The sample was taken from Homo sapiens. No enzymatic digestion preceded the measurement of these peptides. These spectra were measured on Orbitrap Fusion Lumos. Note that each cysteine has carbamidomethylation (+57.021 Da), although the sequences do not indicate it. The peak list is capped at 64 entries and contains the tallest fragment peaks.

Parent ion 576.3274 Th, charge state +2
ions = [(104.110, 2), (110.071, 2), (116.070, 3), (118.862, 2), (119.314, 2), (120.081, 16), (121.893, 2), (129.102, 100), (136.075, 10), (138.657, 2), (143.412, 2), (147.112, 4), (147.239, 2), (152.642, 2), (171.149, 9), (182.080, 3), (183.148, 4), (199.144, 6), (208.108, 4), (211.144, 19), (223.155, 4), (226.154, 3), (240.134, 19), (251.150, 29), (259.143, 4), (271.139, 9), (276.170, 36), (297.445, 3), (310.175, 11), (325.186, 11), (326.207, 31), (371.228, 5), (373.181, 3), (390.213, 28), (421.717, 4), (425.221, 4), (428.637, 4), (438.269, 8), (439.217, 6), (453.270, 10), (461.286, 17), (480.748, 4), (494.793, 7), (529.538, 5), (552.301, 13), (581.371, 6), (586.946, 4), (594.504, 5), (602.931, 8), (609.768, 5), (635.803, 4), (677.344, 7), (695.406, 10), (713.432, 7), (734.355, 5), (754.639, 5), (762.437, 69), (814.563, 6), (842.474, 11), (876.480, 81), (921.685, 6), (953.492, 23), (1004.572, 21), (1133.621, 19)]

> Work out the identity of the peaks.
120.081 → immonium F
136.075 → immonium Y
182.080 → y1
183.148 → internal-PI-CO
211.144 → internal-PI
259.143 → b2-NH3
276.170 → b2
310.175 → y2
325.186 → internal-NPI
371.228 → internal-IEK
373.181 → b3-NH3
390.213 → b3
438.269 → internal-NPII
439.217 → y3
453.270 → internal-PIIE
552.301 → y4
713.432 → b6
762.437 → y6
842.474 → b7
876.480 → y7
1004.572 → y8

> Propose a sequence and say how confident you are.
FKNPIIEKY, very high

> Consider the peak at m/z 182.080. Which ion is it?
Ion: y1. m/z: 182.080. Corresponds to the last residue (Y), charge 1+.